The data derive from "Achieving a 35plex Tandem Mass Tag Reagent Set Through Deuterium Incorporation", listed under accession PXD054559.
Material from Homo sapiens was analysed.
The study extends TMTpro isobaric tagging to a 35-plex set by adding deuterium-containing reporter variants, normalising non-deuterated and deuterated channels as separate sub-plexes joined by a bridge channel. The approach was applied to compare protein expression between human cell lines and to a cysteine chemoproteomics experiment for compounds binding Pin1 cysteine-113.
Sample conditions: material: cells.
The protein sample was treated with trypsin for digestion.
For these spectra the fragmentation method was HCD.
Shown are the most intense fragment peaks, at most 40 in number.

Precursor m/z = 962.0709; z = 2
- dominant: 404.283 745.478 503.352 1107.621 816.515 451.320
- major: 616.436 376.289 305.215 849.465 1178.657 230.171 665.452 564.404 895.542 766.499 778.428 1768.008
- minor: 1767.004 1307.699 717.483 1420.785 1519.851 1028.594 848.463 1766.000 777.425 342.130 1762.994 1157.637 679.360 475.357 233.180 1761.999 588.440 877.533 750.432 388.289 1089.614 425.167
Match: [TMTpro]-VVLEAPDETTLK[TMTpro] (prob. 99%)
Mods: a TMTpro tag on the N-terminus and a TMTpro tag on K12
Theoretical neutral mass: 1922.1221 Da
Precursor mass error: +2.7 ppm
Cleavages seen: 10 of 11
From protein: Putative peptidyl-tRNA hydrolase PTRHD1 (PTRHD1, Q6GMV3)
Taxon: Homo sapiens
Observed mass: 1922.127 Da
Ions assigned:
305.22 → whole tag
342.13 → internal PDE
376.29 → a1
404.28 → b1
451.32 → y1
475.36 → a2
503.35 → b2
564.40 → y2
588.44 → a3
616.44 → b3
665.45 → y3
717.48 → a4
745.48 → b4
766.50 → y4
816.52 → b5
877.53 → y5-18
895.54 → y5
1028.59 → b7
1089.61 → y7-18
1107.62 → y7
1157.64 → b8
1178.66 → y8
1307.70 → y9
1420.79 → y10
1519.85 → y11